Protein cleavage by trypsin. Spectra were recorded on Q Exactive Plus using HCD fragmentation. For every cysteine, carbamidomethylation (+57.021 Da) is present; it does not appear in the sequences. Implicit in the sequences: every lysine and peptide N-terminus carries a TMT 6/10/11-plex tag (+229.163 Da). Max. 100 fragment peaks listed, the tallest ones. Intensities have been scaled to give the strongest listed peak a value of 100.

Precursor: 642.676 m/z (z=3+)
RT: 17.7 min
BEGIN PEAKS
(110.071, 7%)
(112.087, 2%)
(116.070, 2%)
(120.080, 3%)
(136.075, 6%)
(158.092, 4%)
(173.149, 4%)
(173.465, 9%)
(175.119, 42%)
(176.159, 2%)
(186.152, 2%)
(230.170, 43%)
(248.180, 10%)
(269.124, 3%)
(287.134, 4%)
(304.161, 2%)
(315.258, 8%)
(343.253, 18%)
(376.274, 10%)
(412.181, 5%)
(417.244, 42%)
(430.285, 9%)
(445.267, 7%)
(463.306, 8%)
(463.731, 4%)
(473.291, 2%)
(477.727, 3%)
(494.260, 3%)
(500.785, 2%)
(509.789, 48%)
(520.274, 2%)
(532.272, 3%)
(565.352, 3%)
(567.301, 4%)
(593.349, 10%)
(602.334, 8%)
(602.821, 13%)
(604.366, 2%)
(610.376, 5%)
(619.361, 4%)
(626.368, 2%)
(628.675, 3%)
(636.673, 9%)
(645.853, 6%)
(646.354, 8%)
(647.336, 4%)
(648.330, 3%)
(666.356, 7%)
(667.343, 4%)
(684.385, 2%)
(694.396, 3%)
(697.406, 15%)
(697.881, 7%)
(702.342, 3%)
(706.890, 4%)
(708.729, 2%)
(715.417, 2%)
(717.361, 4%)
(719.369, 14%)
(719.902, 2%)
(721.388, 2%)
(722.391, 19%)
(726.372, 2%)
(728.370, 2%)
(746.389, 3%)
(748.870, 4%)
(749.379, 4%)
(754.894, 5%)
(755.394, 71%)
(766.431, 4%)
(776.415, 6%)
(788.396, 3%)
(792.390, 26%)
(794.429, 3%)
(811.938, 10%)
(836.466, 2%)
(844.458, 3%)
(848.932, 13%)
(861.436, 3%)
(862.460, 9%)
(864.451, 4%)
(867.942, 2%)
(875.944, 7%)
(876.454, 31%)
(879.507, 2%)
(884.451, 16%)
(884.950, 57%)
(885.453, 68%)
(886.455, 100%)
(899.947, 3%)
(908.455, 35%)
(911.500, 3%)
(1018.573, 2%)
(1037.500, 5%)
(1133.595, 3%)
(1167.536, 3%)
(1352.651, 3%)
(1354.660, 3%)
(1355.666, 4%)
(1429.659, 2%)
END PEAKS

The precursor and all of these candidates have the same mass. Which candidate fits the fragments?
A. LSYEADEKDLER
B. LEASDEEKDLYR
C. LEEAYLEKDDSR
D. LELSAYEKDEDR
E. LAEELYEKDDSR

Pick A, LSYEADEKDLER. Matched b and y fragment ions: 23 for A, 4 for B, 4 for C, 4 for D and 4 for E.

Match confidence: 0.99
Peak annotations:
  755.39 b9^2
  509.79 y6^2
  230.17 cleaved tag
  417.24 y3
  175.12 y1
  908.46 b6
  876.45 b11^2
  792.39 y11^2
  722.39 b4
  343.25 b1
  602.82 y8^2
  593.35 b3
  811.94 b10^2
  430.29 b2
  636.67 prec-H2O^3
  315.26 a1
  602.33 internal-DEK
  697.88 b8^2
  445.27 y5^2
  136.08 Imm-Y
  1037.50 b7
  667.34 y9^2
  717.36 internal-DEKD
  567.30 y7^2
  749.38 y10^2 iso1
  287.13 y2-NH3
  158.09 y1-NH3
  748.87 y10^2
  746.39 b9-H2O^2
  565.35 a3
  694.40 a4
  532.27 y4
  1133.60 y7
  112.09 Imm-R-NH3
  715.42 internal-EKDL
  473.29 internal-KD
  500.79 y6-H2O^2
  304.16 y2
  1018.57 y6
  867.94 b11-NH3^2